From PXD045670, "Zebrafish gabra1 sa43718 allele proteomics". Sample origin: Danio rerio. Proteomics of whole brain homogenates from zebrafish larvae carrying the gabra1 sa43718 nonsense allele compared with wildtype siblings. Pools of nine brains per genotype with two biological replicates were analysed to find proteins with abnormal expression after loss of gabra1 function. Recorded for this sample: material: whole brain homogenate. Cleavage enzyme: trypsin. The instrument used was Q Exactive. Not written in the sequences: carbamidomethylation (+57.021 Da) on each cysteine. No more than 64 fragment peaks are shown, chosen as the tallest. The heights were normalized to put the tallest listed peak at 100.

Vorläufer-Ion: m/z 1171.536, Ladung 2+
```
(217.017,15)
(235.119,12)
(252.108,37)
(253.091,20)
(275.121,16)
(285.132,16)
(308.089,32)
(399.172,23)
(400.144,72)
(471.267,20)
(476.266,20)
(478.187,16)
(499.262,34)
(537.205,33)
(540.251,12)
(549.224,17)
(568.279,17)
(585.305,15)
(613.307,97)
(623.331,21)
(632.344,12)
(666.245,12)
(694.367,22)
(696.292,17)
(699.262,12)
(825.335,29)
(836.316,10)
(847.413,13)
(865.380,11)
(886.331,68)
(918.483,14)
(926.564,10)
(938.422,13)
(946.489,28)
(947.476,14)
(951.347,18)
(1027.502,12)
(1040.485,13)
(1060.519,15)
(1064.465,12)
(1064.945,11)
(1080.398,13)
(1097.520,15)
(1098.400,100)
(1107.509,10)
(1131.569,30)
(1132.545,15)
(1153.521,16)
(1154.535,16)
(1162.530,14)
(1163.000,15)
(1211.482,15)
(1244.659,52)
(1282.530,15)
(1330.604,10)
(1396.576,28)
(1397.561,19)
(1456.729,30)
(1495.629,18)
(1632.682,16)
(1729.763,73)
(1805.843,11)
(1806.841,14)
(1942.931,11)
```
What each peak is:
235.119	internal PH
252.108	internal HN
253.091	internal HD
285.132	internal FH
400.144	y_3
471.267	a_4
499.262	b_4
537.205	y_4
613.307	b_5
666.245	y_5
847.413	b_7
865.380	y_15^2
886.331	y_7
946.489	b_8
1040.485	b_18^2
1060.519	b_9
1064.465	y_18^2
1080.398	y_9-18
1098.400	y_9
1131.569	b_10
1162.530	p-18^2
1163.000	p-17^2
1211.482	y_10
1244.659	b_11
1282.530	y_11
1396.576	y_12
1456.729	b_13
1495.629	y_13
1632.682	y_14
1729.763	y_15
1805.843	b_16
1806.841	b_16 M+1
1942.931	b_17
Peptide call: TLFHNPHVNALPDGYEHHDE
Conf.: very high
Formula: C104H144N30O33; Calculated monoisotopic mass: 2341.0512 Da; Matched intensity: 66%; Bond coverage: 14 of 19; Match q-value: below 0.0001; From protein: Cytochrome c oxidase subunit 6A1, mitochondrial isoform X1 (cox6a1, A0AC58G6A6); Protein positions: 141-160; Protein's organism: Danio rerio; Measured neutral mass: 2341.057 Da